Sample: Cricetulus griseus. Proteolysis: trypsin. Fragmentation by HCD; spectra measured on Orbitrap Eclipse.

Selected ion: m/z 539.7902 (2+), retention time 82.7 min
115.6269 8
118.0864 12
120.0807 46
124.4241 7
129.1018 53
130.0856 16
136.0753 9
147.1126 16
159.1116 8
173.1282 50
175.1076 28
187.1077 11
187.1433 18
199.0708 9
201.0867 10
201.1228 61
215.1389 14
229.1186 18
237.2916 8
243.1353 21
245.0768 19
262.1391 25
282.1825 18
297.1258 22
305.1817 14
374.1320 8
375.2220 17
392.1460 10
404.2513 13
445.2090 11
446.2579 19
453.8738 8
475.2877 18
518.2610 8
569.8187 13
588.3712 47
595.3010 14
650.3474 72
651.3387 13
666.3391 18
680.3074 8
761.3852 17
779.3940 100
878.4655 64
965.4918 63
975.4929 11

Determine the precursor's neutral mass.
With 1.00728 as the proton mass, (m/z − 1.00728) × 2 = 1077.566 Da.

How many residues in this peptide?
The peptide is 10 residues long.

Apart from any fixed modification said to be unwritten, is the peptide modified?
No reportable modification.

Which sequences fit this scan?
#1 LSVEGFALDK	99%

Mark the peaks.
120.08: imm F
129.10: y1-H2O
130.09: y1-NH3
147.11: y1
159.11: int. SV-CO
173.13: a2
187.11: int. SV
201.12: b2
229.12: int. VE
262.14: y2
282.18: b3-H2O
375.22: y3
446.26: y4
650.35: y6
761.39: y7-H2O
779.39: y7
878.47: y8
965.49: y9

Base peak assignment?
The annotation at m/z 779.3940 is y7, which stands for the last 7 residues (EGFALDK), charge 1+.

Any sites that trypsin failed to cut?
Missed sites: 0.

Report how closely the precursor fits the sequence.
Calc. m/z 539.7926, error -4.4 ppm.